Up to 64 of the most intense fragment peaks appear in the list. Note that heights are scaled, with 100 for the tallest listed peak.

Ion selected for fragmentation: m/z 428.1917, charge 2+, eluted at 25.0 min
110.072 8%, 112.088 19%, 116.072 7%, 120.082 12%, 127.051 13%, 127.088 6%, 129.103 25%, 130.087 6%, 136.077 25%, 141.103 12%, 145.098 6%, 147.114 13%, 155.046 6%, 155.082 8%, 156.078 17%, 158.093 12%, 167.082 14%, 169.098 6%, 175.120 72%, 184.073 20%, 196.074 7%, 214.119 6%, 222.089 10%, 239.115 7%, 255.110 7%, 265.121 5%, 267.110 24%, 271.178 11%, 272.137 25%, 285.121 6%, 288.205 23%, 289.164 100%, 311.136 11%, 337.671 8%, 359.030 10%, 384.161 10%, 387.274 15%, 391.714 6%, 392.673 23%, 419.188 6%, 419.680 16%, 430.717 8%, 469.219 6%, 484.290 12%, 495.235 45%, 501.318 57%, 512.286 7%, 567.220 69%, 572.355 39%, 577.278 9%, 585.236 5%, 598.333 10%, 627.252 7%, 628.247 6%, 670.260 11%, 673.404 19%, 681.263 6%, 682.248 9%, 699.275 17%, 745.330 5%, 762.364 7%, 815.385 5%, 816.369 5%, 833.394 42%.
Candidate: APGFGDNR plus a sodium ion in place of a proton (+21.982 Da), site not determined [high]
Precursor neutral mass: 854.369 Da
Fragment annotation: imm R-NH3 = 112.088, imm F = 120.082, a2 = 141.103, y1-NH3 = 158.093, b2 = 169.098, y1 = 175.120, y2-NH3 = 272.137, y2 = 289.164, y7-NH3++ = 384.161, y7++ = 392.673, precursor-H2O++ = 419.188, precursor-NH3++ = 419.680, b6 = 567.220, y6-NH3 = 670.260, b7 = 681.263

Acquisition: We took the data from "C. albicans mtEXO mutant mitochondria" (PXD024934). Material from Candida albicans was analysed. Sample details: material: isolated mitochondria; extract: FASP trypsin digest. Proteins were digested with trypsin. Spectra from LTQ Orbitrap Elite, fragmentation method HCD.